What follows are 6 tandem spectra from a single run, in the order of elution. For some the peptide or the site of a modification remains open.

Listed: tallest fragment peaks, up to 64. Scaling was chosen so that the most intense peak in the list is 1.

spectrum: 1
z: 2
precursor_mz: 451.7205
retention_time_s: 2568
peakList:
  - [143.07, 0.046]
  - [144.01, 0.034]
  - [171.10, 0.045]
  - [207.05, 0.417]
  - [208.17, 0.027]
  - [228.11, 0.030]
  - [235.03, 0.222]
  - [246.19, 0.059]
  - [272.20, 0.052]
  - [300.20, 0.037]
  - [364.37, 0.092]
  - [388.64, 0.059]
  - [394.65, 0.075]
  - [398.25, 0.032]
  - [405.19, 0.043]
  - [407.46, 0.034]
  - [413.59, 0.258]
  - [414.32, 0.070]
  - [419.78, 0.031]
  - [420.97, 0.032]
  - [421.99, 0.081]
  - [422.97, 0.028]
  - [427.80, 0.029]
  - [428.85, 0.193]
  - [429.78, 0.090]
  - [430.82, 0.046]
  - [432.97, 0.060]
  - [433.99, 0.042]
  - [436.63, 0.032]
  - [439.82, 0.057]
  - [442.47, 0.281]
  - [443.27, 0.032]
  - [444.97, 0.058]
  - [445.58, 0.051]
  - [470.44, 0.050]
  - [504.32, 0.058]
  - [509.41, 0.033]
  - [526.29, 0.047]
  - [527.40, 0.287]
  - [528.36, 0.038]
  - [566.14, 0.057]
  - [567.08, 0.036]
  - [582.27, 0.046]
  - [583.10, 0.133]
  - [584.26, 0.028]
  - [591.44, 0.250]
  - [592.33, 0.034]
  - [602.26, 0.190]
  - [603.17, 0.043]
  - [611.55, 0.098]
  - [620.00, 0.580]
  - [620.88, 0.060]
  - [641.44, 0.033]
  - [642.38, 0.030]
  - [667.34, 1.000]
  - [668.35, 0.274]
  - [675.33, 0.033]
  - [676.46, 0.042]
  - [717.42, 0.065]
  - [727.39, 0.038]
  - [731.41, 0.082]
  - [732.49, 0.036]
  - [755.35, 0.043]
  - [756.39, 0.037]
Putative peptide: SFYEEVK as its M+1 isotope
Reliability: confident
Chemical formula: C42H60N8O14
Backbone bonds with an ion: 5 of 6
Measured neutral mass: 901.426 Da (M+1 peak)
Fragment ions:
m/z 246.19: y2
m/z 504.32: y4
m/z 667.34: y5
m/z 235.03: b2
m/z 398.25: b3
m/z 527.40: b4
m/z 755.35: b6
m/z 207.05: a2
m/z 442.47: prec-H2O++
m/z 528.36: b4 13C
m/z 668.35: y5 13C

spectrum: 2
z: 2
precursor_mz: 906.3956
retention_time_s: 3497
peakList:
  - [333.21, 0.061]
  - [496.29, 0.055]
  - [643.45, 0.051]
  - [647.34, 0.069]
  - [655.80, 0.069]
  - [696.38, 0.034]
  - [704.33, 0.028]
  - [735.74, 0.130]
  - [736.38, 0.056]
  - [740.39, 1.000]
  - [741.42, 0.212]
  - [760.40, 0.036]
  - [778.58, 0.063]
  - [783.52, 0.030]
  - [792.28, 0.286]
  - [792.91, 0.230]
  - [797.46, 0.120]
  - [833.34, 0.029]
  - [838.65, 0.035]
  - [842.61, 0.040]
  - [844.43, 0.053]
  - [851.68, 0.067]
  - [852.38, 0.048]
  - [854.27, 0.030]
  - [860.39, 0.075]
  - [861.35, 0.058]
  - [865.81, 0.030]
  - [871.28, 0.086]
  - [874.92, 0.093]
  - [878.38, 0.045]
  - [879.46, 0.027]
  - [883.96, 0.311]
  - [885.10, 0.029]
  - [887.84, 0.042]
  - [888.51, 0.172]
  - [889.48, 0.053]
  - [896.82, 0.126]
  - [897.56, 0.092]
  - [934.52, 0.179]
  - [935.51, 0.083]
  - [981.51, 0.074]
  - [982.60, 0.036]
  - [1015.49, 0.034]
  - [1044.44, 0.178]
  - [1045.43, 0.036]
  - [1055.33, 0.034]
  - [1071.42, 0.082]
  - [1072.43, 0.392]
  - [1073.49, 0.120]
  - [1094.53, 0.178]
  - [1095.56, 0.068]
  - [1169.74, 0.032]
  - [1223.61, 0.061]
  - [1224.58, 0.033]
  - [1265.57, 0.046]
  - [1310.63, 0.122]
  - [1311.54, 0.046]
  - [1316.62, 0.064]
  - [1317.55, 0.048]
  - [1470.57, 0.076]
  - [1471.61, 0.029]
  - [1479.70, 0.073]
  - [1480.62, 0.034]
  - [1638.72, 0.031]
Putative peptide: VEIC[Carbamidomethyl]SEC[Carbamidomethyl]H[Carbamidomethyl]PFYTGR
Reliability: likely
Measured neutral mass: 1810.777 Da
Fragment ions:
m/z 333.21: y3
m/z 496.29: y4
m/z 643.45: y5
m/z 740.39: y6
m/z 934.52: y7
m/z 1094.53: y8
m/z 1223.61: y9
m/z 1310.63: y10
m/z 655.80: y10++
m/z 1470.57: y11
m/z 735.74: y11++
m/z 792.28: y12++
m/z 878.38: b7
m/z 1072.43: b8
m/z 1316.62: b10
m/z 1479.70: b11
m/z 860.39: b7-H2O
m/z 1044.44: a8
m/z 897.56: prec-H2O++
m/z 741.42: y6 13C
m/z 879.46: b7 13C
m/z 935.51: y7 13C
m/z 1073.49: b8 13C
m/z 1095.56: y8 13C
m/z 1224.58: y9 13C
m/z 1311.54: y10 13C
m/z 1317.55: b10 13C
m/z 1471.61: y11 13C
m/z 1480.62: b11 13C

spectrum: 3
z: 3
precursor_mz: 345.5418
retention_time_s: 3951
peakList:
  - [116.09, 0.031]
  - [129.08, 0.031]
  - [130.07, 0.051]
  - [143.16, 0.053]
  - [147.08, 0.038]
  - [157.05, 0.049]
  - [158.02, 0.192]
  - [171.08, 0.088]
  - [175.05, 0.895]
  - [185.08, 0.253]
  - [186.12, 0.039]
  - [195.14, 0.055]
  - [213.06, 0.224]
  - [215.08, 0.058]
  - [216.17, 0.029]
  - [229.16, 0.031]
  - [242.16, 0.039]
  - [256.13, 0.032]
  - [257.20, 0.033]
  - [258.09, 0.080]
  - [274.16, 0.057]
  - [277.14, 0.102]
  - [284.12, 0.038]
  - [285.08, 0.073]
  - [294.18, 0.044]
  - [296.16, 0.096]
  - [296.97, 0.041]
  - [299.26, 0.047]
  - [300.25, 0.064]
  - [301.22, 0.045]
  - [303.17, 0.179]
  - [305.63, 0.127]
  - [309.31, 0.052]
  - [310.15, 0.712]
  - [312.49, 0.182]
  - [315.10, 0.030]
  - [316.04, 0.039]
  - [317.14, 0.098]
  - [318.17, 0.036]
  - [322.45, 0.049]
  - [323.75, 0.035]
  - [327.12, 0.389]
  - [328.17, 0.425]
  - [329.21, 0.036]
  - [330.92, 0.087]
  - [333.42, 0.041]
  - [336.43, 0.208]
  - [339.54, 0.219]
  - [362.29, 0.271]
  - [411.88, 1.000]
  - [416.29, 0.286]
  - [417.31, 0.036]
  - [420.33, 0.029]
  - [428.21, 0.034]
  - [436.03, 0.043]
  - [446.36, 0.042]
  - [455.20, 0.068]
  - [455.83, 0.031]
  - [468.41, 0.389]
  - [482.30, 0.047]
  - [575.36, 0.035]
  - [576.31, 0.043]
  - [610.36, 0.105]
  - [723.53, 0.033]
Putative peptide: [Delta:H(2)C(2)]-VSVLGHIQR
Reliability: probable
Backbone bonds with an ion: 7 of 8
Measured neutral mass: 1033.604 Da
Fragment ions:
m/z 175.05: y1
m/z 303.17: y2
m/z 416.29: y3
m/z 277.14: y4++
m/z 610.36: y5
m/z 305.63: y5++
m/z 723.53: y6
m/z 362.29: y6++
m/z 411.88: y7++
m/z 482.30: b5
m/z 310.15: b6++
m/z 158.02: y1-NH3
m/z 195.14: b2-H2O
m/z 294.18: b3-H2O
m/z 185.08: a2 or y4+++
m/z 213.06: b2 or b4++
m/z 339.54: prec-H2O+++
m/z 417.31: y3 13C

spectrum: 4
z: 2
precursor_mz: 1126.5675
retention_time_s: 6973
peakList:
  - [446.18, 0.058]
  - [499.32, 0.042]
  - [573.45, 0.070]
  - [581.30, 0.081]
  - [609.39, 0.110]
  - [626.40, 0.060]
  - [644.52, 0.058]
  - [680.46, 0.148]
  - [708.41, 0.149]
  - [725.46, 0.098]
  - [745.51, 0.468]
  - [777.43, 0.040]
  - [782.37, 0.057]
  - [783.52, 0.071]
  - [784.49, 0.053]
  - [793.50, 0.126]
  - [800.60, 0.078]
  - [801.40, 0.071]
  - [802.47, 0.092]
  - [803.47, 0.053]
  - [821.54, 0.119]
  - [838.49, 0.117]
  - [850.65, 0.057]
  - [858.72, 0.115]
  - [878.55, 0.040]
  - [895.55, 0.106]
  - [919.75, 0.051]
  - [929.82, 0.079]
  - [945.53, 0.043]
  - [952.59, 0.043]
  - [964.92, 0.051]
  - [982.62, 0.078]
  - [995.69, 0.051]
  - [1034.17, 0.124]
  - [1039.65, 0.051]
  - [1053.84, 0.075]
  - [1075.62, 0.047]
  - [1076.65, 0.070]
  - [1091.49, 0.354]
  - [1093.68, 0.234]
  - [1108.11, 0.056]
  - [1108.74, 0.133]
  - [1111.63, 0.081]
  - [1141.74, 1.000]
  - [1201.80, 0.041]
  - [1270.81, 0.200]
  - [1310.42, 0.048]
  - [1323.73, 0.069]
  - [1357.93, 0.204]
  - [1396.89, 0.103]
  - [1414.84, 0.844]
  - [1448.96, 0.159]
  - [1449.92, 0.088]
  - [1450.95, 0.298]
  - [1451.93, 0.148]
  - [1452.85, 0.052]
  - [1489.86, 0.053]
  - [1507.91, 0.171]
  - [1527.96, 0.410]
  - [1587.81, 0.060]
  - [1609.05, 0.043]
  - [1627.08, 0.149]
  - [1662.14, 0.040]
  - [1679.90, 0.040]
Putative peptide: [Carbamidomethyl]-GAYGGYVLGSEPDAITAGDIIR
Reliability: possible
Measured neutral mass: 2251.120 Da
Fragment ions:
m/z 573.45: y5
m/z 644.52: y6
m/z 745.51: y7
m/z 858.72: y8
m/z 929.82: y9
m/z 1141.74: y11
m/z 1270.81: y12
m/z 1357.93: y13
m/z 1414.84: y14
m/z 1527.96: y15
m/z 1627.08: y16
m/z 952.59: y19++
m/z 1034.17: y20++
m/z 626.40: b6
m/z 725.46: b7
m/z 838.49: b8
m/z 895.55: b9
m/z 982.62: b10
m/z 1111.63: b11
m/z 1323.73: b13
m/z 1507.91: b15
m/z 1679.90: b17
m/z 499.32: y4-NH3
m/z 1396.89: y14-H2O
m/z 609.39: b6-NH3
m/z 821.54: b8-NH3
m/z 878.55: b9-NH3
m/z 1093.68: b11-H2O
m/z 1489.86: b15-H2O

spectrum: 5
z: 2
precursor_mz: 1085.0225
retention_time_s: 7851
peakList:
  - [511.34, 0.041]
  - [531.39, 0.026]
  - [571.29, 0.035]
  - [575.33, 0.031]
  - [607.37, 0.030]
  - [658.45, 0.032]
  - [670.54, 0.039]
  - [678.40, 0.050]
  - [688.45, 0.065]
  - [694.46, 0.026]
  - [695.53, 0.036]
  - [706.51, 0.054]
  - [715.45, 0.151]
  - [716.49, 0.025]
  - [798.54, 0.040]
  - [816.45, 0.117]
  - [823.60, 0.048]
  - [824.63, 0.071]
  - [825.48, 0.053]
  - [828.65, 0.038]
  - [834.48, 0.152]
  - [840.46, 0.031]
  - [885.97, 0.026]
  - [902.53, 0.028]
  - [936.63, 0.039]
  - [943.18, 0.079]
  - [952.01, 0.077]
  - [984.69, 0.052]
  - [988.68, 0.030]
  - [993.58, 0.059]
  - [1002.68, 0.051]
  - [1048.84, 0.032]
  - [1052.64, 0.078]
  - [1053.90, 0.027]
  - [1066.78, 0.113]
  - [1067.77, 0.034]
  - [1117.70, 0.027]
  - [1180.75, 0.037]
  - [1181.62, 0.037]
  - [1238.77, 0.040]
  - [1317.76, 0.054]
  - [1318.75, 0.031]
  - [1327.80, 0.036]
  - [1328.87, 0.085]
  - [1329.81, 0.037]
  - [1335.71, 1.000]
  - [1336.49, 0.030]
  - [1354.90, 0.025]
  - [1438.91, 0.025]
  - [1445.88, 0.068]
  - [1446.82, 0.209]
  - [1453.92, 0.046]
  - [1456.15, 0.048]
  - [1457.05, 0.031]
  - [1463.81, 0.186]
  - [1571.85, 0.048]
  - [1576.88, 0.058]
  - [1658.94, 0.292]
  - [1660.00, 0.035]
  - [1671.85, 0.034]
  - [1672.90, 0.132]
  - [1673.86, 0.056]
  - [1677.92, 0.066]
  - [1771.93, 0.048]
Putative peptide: VTGSFTIQPGEEHQFPFTF
Reliability: confident
Chemical formula: C102H141N23O30
Backbone bonds with an ion: 9 of 18
Measured neutral mass: 2168.030 Da
Fragment ions:
m/z 511.34: y4
m/z 658.45: y5
m/z 1052.64: y8
m/z 1181.62: y9
m/z 1238.77: y10
m/z 1335.71: y11
m/z 1463.81: y12
m/z 1576.88: y13
m/z 1677.92: y14
m/z 706.51: b7
m/z 834.48: b8
m/z 988.68: b10
m/z 1117.70: b11
m/z 1658.94: b15
m/z 1317.76: y11-H2O
m/z 1446.82: y12-NH3
m/z 575.33: b6-H2O
m/z 688.45: b7-H2O
m/z 816.45: b8-H2O
m/z 678.40: a7
m/z 1660.00: b15 13C

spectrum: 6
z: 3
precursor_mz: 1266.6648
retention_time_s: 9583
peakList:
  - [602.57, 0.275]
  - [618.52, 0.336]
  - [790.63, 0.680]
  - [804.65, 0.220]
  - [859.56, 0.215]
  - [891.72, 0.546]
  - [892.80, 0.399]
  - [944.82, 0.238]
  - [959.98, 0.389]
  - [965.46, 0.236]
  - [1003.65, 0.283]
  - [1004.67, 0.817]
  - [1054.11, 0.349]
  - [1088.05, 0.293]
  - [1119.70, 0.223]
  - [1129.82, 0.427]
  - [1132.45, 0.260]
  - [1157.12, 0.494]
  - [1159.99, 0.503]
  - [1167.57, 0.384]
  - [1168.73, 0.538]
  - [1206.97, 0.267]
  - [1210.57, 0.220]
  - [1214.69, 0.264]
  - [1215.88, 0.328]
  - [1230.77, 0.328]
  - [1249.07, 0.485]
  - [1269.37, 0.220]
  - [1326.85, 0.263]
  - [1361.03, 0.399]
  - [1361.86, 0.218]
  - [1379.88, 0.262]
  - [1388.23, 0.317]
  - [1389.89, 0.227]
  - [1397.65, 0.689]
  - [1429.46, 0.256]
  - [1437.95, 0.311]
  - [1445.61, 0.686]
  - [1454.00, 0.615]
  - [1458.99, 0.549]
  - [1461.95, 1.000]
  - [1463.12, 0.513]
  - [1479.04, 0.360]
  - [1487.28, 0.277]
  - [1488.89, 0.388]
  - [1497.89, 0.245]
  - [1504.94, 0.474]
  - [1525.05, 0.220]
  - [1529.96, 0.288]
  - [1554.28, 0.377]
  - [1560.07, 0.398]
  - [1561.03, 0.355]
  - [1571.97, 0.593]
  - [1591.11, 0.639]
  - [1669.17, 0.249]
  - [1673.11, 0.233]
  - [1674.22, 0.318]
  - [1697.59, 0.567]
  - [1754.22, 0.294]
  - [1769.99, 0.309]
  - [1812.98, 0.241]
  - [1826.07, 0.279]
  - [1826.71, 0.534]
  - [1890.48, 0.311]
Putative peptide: ISVTYEGLVHDVEQGSTILLDDGLIGLEVLDVDAAK as its M+1 isotope
Reliability: possible
Measured neutral mass: 3796.973 Da (M+1 peak)
Fragment ions:
m/z 618.52: y6
m/z 1129.82: y11
m/z 1214.69: b11
m/z 965.46: b18++
m/z 1697.59: b32++
m/z 1826.07: b35++
m/z 1269.37: b24-H2O++

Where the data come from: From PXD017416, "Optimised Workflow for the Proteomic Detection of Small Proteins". The sample under study is from Bacillus subtilis subsp. subtilis str. 168. Experimental condition: strain: 168 trp+; material: cells; extract: trypsin digest; method: LTQ Orbitrap Elite, CID. Digestion enzyme: trypsin. Fragmentation type: CID. Fragment tolerance: 0.5 m/z.